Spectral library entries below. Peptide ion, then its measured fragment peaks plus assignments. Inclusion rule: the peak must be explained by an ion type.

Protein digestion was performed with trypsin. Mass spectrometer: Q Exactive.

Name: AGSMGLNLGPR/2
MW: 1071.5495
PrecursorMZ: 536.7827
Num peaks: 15
86.097 71 L/I immonium
101.071 13 a(2)
104.052 24 M immonium
175.117 20 y(1)
198.087 13 b(3)-H2O
216.098 30 b(3)
255.145 6 y(2)-NH3
272.171 17 y(2)
312.168 6 y(3)-NH3
329.193 31 y(3)
442.276 18 y(4)
556.320 38 y(5)
669.403 20 y(6)
726.425 100 y(7)
857.463 19 y(8)
Chance of being right: 99%

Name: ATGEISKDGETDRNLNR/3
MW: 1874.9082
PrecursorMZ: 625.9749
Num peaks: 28
145.096 14 a(2)
159.076 8 internal-TG
173.092 11 b(2)
175.119 15 y(1)
187.071 8 internal-GE
212.103 12 b(3)-H2O
216.134 5 internal-SK
288.119 8 internal-TGE
331.161 6 a(4)
341.145 3 b(4)-H2O
359.156 10 b(4)
444.736 5 y(7) 2+
655.365 3 y(5)-NH3
672.389 16 y(5)
1074.528 61 y(9)
1172.525 4 y(10)-NH3
1189.559 22 y(10)
1299.628 4 y(11)-H2O
1317.649 28 y(11)
1386.661 14 y(12)-H2O
1404.681 100 y(12)
1500.745 9 y(13)-NH3
1517.766 61 y(13)
1646.804 10 y(14)
1686.811 7 y(15)-NH3
1703.829 88 y(15)
1804.877 21 y(16)
1875.913 19 parent
Chance of being right: 99%

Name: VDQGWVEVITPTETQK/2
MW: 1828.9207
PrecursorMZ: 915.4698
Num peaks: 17
129.102 19 y(1)-H2O
147.113 11 y(1)
159.092 16 W immonium
301.115 11 internal-DQG
315.166 28 a(3)
328.186 8 internal-VEV
376.219 8 y(3)
400.184 8 b(4)
558.268 16 a(5)
586.260 14 b(5)
685.348 11 y(6)-H2O
703.362 100 y(6)
804.409 47 y(7)
917.495 33 y(8)
1016.564 23 y(9)
1145.607 54 y(10)
1244.672 42 y(11)
Chance of being right: 99%

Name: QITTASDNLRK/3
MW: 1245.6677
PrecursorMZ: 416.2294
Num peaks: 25
88.039 5 D immonium
101.069 13 a(1)
130.086 32 y(1)-NH3
147.113 7 y(1)
173.092 10 internal-TA
214.155 24 a(2)
224.139 11 b(2)-H2O
225.125 7 b(2)-NH3
303.214 10 y(2)
325.187 8 b(3)-H2O
426.235 16 b(4)-H2O
497.271 9 b(5)-H2O
513.314 17 y(4)-NH3
530.340 52 y(4)
628.341 10 y(5)-NH3
645.367 37 y(5)
699.331 4 b(7)-H2O
715.375 11 y(6)-NH3
732.400 100 y(6)
785.426 7 y(7)-H2O
786.409 5 y(7)-NH3
803.438 97 y(7)
886.473 9 y(8)-H2O
904.485 27 y(8)
1005.533 15 y(9)
Chance of being right: 99%

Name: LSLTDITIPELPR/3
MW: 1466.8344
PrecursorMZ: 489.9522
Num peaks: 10
173.129 5 a(2)
183.113 4 b(2)-H2O
255.145 8 y(2)-NH3
272.172 7 y(2)
385.255 15 y(3)
397.244 4 b(4)-H2O
415.255 9 b(4)
514.298 13 y(4)
530.284 5 b(5)
611.351 100 y(5)
Chance of being right: 99%

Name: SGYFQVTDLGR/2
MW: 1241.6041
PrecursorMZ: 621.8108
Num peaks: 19
86.097 88 L/I immonium
120.081 45 F immonium
136.076 100 Y immonium
143.118 24 internal-LG-CO
158.093 8 y(1)-NH3
171.113 16 internal-LG
173.129 19 internal-VT-CO
175.118 36 y(1)
201.123 9 internal-VT
228.133 6 internal-QV
276.134 13 internal-FQ
308.125 21 b(3)
345.224 30 y(3)
460.252 6 y(4)
561.300 32 y(5)
660.367 38 y(6)
771.398 17 y(7)-NH3
788.426 24 y(7)
935.493 29 y(8)
Chance of being right: 99%